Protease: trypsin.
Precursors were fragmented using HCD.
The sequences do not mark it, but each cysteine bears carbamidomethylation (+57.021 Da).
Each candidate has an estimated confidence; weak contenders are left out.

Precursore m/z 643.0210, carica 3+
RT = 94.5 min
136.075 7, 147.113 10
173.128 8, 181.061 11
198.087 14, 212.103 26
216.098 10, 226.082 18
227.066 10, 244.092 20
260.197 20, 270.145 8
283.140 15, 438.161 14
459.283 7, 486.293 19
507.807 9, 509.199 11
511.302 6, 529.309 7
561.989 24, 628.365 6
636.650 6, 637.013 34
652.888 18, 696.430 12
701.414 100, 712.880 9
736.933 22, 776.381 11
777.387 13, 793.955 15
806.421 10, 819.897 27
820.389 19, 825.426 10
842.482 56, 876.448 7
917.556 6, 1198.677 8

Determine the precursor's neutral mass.
Result 1926.041 Da; calc: (m/z − 1.00728) × 3.

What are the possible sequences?
QDPNAPPQNRIPLPELK (0.99)

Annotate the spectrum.
  147.113 y1
  260.197 y2
  486.293 y4
  696.430 y6
  652.888 y11 2+
  701.414 y12 2+
  736.933 y13 2+
  793.955 y14 2+
  842.482 y15 2+
  561.989 y15 3+
  244.092 b2
  226.082 b2-H2O
  227.066 b2-NH3
  438.161 b4-NH3
  509.199 b5-NH3
  825.426 b15-H2O 2+
  216.098 a2
  637.013 parent-H2O 3+
  212.103 internal PN
  283.140 internal PNA